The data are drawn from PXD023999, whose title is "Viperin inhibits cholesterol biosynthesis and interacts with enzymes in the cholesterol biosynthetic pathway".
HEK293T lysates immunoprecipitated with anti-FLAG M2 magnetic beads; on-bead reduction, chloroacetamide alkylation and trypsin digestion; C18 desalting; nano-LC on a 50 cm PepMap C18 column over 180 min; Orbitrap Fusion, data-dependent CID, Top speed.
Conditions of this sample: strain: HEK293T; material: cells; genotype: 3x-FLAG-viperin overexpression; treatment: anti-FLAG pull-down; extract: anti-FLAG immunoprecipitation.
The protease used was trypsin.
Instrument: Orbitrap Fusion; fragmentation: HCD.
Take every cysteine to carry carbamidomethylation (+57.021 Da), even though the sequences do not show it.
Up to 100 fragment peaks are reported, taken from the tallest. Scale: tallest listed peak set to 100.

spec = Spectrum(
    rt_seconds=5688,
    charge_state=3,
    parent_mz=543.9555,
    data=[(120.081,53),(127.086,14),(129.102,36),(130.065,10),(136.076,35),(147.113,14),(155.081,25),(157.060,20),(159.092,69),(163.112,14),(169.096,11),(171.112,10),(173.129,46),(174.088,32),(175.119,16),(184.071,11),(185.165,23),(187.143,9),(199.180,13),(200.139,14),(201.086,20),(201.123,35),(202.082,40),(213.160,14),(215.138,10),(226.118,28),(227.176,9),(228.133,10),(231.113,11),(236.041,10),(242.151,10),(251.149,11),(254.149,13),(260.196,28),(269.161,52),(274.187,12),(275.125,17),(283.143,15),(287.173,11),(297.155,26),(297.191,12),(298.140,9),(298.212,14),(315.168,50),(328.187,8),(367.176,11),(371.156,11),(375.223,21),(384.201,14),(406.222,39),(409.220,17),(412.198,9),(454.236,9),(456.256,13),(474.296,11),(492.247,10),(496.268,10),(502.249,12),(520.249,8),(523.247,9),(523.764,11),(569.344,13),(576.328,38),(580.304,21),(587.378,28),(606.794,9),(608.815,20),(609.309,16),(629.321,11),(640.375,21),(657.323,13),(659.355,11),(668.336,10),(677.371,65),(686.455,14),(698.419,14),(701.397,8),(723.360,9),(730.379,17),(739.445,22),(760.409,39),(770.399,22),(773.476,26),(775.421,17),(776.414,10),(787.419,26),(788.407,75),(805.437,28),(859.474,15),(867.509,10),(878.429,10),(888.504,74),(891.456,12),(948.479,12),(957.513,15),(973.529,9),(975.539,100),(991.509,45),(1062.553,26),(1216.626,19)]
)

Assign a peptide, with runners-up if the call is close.
NSLVGPAWQTGLHHL (confidence 99%)

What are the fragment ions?
269.161 y2 | 406.222 y3 | 576.328 y5 | 677.371 y6 | 805.437 y7 | 991.509 y8 | 496.268 y8²⁺ | 1062.553 y9 | 580.304 y10²⁺ | 1216.626 y11 | 608.815 y11²⁺ | 202.082 b2 | 315.168 b3 | 251.149 y2-H2O | 659.355 y6-H2O | 787.419 y7-H2O | 788.407 y7-NH3 | 184.071 b2-H2O | 297.155 b3-H2O | 298.140 b3-NH3 | 454.236 b5-NH3 | 174.088 a2 | 287.173 a3 | 226.118 internal GPA | 254.149 internal VGP | 409.220 internal TGLH | 412.198 internal GPAW | 159.092 W immonium

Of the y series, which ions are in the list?
y2, y3, y5, y6, y7, y8, y9, y10 and y11.

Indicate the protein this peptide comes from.
TELO2-interacting protein 2 (TTI2, Q6NXR4), residues 132 to 146.

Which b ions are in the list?
b2 and b3.